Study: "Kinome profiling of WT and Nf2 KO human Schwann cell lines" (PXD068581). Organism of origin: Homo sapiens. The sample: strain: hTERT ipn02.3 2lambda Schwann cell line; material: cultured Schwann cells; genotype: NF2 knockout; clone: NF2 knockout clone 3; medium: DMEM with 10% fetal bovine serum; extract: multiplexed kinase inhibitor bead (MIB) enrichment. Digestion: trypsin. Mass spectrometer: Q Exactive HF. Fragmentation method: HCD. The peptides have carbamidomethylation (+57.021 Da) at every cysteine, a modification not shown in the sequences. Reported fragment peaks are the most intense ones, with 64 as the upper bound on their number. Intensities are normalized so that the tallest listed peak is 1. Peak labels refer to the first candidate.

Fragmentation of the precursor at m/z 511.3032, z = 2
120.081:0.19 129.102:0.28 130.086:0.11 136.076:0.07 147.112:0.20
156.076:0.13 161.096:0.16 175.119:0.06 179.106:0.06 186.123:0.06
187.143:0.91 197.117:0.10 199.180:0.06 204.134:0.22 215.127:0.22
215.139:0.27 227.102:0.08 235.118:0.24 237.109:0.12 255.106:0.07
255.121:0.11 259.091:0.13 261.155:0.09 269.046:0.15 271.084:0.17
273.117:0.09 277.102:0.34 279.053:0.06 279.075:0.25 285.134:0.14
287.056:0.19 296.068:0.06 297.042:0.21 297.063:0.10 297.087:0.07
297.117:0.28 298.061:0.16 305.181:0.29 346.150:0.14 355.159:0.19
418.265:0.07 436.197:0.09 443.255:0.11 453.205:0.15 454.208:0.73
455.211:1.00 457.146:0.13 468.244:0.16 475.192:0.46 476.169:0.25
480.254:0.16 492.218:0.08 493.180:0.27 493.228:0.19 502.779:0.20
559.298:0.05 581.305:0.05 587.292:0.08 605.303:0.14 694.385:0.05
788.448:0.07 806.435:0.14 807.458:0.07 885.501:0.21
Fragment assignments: y1+ (156.076), a2+ (187.143), b2+ (215.139), y5+ (480.254), y6+ (581.305), y7+ (694.385)
Candidate: TLLLTPVGAH (85%)
Mods: none
Calculated mass: 1020.5968 Da
Share of listed intensity explained: 13%
Bond coverage: 5 of 9
Source protein: Golgi-specific brefeldin A-resistance guanine nucleotide exchange factor 1 (GBF1, Q92538)
Position in protein: 142-151
Protein's organism: Homo sapiens
Precursor neutral mass: 1020.592 Da